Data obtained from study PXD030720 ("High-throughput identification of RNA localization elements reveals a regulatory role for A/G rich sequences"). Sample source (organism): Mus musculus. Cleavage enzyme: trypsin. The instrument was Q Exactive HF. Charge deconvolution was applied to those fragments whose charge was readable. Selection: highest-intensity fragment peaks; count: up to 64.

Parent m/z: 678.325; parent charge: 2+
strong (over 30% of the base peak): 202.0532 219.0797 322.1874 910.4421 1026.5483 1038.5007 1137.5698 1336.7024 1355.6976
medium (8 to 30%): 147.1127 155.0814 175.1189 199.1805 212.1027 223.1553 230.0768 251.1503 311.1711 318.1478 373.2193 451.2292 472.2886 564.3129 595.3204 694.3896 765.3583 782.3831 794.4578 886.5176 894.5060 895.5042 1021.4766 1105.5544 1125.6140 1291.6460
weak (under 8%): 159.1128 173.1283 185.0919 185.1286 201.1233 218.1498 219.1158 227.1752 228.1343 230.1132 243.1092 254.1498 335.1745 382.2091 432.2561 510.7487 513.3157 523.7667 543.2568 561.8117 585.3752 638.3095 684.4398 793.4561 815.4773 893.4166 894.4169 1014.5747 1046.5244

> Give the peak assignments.
mz,ion
155.08,b2-64
175.12,y1
219.08,b2
228.13,internal VQ
254.15,b3-64
318.15,b3
322.19,y2
382.21,b4-64
451.23,y3
510.75,y7-18^2+
564.31,y4
765.36,y5-17
782.38,y5
893.42,y6-17
894.42,y6-17 isotope
910.44,y6
1021.48,y7-17
1038.50,y7
1137.57,y8

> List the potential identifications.
AM(+15.99)VQQW(+31.99)LEFR [very likely, 90%]

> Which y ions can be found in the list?
y1, y2, y3, y4, y5, y6, y7 and y8.

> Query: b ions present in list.
b2 and b3.

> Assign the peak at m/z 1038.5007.
Peak at m/z 1038.5007, assigned y7: the last 7 residues (QQWLEFR), charge 1+.